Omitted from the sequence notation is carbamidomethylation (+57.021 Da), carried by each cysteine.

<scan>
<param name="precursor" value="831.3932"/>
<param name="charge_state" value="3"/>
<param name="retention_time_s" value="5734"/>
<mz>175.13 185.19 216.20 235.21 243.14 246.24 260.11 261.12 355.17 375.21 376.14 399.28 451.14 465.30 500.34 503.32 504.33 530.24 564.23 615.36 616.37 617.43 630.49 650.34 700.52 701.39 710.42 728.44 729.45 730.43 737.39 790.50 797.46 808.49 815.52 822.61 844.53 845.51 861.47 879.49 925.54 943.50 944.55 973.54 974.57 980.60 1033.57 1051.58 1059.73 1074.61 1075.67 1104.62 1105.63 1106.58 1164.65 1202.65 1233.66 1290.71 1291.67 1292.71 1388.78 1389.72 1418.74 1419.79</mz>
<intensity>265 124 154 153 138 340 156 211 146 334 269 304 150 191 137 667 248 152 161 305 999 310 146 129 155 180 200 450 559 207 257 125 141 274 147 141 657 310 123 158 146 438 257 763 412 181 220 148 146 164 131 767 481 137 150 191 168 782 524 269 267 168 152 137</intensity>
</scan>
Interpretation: [Formyl]-KLETDISQMQGEMEDILQEAR
Conf.: good, 85%
Close rivals: other [speculative, 15%]
Theoretical neutral mass: 2491.1571 Da; Mass error: +0.3 ppm; Share of listed intensity explained: 70%; From protein: Myosin-2 (MYH2, Q9UKX2); Organism: Homo sapiens
Identified fragments: y5 at 616.37, y11 at 1290.71, y9 at 1104.62, y8 at 973.54, y4 at 503.32, y7 at 844.53, y6 at 729.45, y11 isotope at 1291.67, y9 isotope at 1105.63, b6 at 728.44, b8 at 943.50, y8 isotope at 974.57, y2 at 246.24, y3 at 375.21, y7 isotope at 845.51, b5 at 615.36, b3 at 399.28, b12 at 1388.78, y1 at 175.13, b8 isotope at 944.55, y4 isotope at 504.33, y6 isotope at 730.43, b10 at 1202.65, y10 at 1233.66, b12 isotope at 1389.72, b9 at 1074.61, y12 at 1418.74, b7 at 815.52, b8-H2O at 925.54, b11 2+ at 630.49, b18 2+ at 1059.73, b7-H2O at 797.46, y12 isotope at 1419.79, b4 at 500.34, b9 isotope at 1075.67

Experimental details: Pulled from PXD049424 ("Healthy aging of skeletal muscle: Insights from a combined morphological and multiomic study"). The biological material was derived from Homo sapiens. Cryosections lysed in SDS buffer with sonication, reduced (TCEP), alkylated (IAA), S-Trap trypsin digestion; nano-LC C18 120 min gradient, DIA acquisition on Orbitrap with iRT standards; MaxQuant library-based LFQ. For digestion, trypsin was used. Spectra were acquired by HCD fragmentation; the instrument was Orbitrap Fusion Lumos. Fragment masses are of low resolution, good to about 0.5 m/z.